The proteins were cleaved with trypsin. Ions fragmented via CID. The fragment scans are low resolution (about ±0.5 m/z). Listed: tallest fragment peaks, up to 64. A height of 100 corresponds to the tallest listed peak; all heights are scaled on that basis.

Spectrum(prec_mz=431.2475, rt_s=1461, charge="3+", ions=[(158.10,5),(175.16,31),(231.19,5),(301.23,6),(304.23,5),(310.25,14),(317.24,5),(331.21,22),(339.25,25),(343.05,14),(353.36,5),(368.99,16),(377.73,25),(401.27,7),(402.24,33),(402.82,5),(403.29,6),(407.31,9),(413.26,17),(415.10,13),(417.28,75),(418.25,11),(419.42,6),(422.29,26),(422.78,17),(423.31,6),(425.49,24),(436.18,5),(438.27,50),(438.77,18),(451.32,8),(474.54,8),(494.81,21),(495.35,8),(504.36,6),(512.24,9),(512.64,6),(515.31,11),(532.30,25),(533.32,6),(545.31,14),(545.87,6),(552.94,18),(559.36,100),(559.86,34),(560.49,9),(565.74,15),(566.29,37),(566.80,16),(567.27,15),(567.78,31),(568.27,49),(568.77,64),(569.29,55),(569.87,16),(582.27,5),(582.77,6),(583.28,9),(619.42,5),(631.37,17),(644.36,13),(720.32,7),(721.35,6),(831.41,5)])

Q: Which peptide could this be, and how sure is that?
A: (+304.21)-RAEVDLER
P(correct): 0.99

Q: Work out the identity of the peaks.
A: y1 +R 175.16, y2 +E 304.23, y3 +L 417.28, y5 +VD 631.37, y7 +AE 831.41, b1++ +(+304.21)-R 231.19, b3++ +AE 331.21, b5++ +VD 438.27, b6++ +L 494.81, b7++ +E 559.36, y1-NH3 158.10, y7-H2O++ 407.31, b3-NH3 644.36, a2 504.36, b2-NH3 or y4-NH3 515.31, y4 or b2 532.30, parent-H2O+++ 425.49, y3 M+1 418.25

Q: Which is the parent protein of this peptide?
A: GMP reductase 1 (GMPR, P36959), residues 27 to 34; it is shared, with other genes numbering 1.